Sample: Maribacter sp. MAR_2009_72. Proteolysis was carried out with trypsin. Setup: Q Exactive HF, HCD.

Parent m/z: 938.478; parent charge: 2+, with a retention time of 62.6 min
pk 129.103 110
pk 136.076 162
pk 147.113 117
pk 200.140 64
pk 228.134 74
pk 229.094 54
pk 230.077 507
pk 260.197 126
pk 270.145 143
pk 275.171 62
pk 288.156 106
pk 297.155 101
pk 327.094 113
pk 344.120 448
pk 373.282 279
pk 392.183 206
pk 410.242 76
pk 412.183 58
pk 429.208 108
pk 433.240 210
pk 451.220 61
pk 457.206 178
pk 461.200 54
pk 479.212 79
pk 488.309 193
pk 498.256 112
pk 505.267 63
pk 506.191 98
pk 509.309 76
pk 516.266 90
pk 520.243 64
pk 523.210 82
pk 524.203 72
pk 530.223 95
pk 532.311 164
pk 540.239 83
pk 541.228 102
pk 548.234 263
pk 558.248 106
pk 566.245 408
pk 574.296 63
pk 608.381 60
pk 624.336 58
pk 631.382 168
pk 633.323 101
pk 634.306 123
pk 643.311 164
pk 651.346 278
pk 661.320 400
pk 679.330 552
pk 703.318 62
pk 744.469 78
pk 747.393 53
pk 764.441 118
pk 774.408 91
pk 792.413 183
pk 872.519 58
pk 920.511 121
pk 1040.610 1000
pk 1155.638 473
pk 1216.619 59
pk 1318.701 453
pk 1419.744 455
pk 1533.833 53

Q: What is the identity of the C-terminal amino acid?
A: K (lysine).

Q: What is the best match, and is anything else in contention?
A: DNNLTYDPAQIVVSAGAK
P(correct): 99%

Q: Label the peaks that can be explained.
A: 129.103 y1-H2O, 136.076 immonium Y, 147.113 y1, 200.140 y2-H2O, 228.134 NL internal, 229.094 NN internal, 230.077 b2, 275.171 y3, 297.155 PAQ internal, 327.094 b3-NH3, 344.120 b3, 410.242 PAQI internal, 412.183 DPAQ internal, 429.208 a4, 433.240 y5, 457.206 b4, 509.309 PAQIV internal, 532.311 y6, 540.239 b5-H2O, 541.228 b5-NH3, 558.248 b5, 608.381 PAQIVV internal, 631.382 y7, 651.346 y13-NH3++, 744.469 y8, 872.519 y9, 1040.610 y11, 1155.638 y12, 1318.701 y13, 1419.744 y14

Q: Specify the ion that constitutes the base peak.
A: At m/z 1040.610: y11, corresponding to the last 11 residues (PAQIVVSAGAK), charge 1+.

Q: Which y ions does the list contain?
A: y1, y3, y5, y6, y7, y8, y9, y11, y12, y13 and y14.